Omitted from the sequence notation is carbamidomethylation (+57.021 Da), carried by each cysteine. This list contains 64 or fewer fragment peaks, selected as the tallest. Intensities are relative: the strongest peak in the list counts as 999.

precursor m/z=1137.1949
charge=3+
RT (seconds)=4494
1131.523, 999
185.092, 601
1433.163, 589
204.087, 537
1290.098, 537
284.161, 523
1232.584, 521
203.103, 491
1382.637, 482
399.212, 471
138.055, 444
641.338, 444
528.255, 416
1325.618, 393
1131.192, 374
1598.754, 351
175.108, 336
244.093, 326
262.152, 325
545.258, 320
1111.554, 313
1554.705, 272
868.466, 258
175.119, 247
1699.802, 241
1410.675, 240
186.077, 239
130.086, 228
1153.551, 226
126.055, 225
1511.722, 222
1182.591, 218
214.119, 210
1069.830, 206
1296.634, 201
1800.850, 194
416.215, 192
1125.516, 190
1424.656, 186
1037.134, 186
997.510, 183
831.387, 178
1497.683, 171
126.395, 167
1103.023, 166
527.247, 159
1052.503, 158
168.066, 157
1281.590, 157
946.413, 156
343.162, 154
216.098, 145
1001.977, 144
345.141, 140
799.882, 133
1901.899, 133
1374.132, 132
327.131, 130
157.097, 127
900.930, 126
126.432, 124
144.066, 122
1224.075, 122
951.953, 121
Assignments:
175.119	y1 +R
262.152	y2 +S
399.212	y3 +H
528.255	y4 +E
641.338	y5 +L
868.466	y7 +NI
997.510	y8 +E
1111.554	y9 +N
1182.591	y10 +A
1296.634	y11 +N
1410.675	y12 +N
1511.722	y13 +T
1598.754	y14 +S
799.882	y14++
1699.802	y15 +T
1800.850	y16 +T
900.930	y16++
1901.899	y17 +T
1001.977	y18++ +T
1052.503	y19++ +T
1103.023	y20++ +T
1153.551	y21++ +T
1232.584	y23++ +GT
1290.098	y24++ +D
1325.618	y25++ +A
1382.637	y26++ +N
1433.163	y27++ +T
1497.683	y28++ +E
1554.705	y29++ +N
1069.830	y30+++ +V
203.103	b2 +TT
416.215	b4 +VN
545.258	b5 +E
831.387	b8 +TNA
946.413	b9 +D
1224.075	y23-NH3++
1281.590	y24-NH3++
1374.132	y26-NH3++
1424.656	y27-NH3++
185.092	b2-H2O
284.161	b3-H2O
527.247	b5-H2O
175.108	a2
1131.192	parent-H2O+++
1131.523	parent-NH3+++
214.119	internal VN
216.098	internal TN
244.093	internal NE
327.131	internal NET-H2O
343.162	internal VNE
345.141	internal NET
ID: TTVNETNADGTTTTTTTTSTNNANENILEHSR - 0.99
Modified residues: none
Molecular formula: C134H221N43O61
Monoisotopic mass: 3408.5513 Da
Error: +3.4 ppm
Intensity explained: 84%
Bonds covered: 28 of 31
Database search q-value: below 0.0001
Observed mass: 3408.563 Da

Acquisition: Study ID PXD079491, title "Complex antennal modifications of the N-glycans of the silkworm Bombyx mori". In terms of species, the sample is from Bombyx mori. Silkworm proteins, HILIC-enriched and trypsin-digested in solution (or gel bands in-gel digested), run on an Ultimate 3000 nano-HPLC with PepMap precolumn and a Q Exactive HF by LC-MS/MS. Conditions of this sample: extract: HILIC glycopeptide enrichment, trypsin in-solution digest. Digestion of the proteins employed trypsin. MS2 spectra: HCD, acquired on Q Exactive HF.